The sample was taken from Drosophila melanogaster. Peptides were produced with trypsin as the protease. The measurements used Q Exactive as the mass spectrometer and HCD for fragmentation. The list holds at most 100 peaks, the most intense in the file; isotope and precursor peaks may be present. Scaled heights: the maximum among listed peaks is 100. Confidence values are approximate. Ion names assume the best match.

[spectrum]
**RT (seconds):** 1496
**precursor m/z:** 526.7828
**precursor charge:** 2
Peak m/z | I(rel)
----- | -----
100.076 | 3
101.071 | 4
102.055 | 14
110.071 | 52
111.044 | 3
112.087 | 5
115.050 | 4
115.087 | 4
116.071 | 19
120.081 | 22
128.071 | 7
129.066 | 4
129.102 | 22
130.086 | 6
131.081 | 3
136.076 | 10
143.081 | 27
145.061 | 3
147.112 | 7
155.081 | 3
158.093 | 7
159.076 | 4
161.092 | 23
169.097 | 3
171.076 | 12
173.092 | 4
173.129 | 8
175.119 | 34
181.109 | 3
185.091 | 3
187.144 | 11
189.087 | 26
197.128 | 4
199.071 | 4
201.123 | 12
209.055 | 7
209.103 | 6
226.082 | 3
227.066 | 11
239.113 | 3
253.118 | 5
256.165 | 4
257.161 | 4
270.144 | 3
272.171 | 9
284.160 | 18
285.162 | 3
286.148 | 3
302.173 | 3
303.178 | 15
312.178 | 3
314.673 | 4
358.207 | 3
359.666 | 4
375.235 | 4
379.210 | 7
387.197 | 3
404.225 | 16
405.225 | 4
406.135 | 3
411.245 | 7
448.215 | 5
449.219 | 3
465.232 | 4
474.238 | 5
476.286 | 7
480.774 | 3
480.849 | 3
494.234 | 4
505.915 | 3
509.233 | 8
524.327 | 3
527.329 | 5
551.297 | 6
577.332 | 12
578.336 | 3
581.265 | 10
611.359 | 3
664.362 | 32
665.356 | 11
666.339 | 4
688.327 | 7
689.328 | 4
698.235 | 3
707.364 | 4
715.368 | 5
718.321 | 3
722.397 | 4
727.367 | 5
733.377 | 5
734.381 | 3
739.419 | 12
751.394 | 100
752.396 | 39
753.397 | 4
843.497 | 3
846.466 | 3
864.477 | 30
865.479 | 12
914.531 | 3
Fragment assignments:
- 112.09: R-NH3 immonium
- 158.09: y1-NH3+
- 161.09: a2+
- 171.08: b2-H2O+
- 175.12: y1+
- 189.09: b2+
- 257.16: y2-NH3+
- 284.16: b3-H2O+
- 285.16: b3-H2O+ iso1
- 302.17: b3+
- 358.21: y3-NH3+
- 375.24: y3+
- 476.29: y4+
- 577.33: y5+
- 578.34: y5+ iso1
- 664.36: y6+
- 733.38: y7-H2O+
- 734.38: y7-H2O+ iso1
- 751.39: y7+
- 752.40: y7+ iso1
- 753.40: y7+ iso2
- 846.47: y8-H2O+
- 864.48: y8+
- 865.48: y8+ iso1
Plausible peptides:
#1 STISSTTTVR	confident
Calculated mass: 1051.5510 Da
Mass error: +0.1 ppm
Source protein: 205 kDa microtubule-associated protein (Map205, P23226)
Location: 991-1000
Taxon: Drosophila melanogaster
Order taken from the database: S1-T2, T8-V9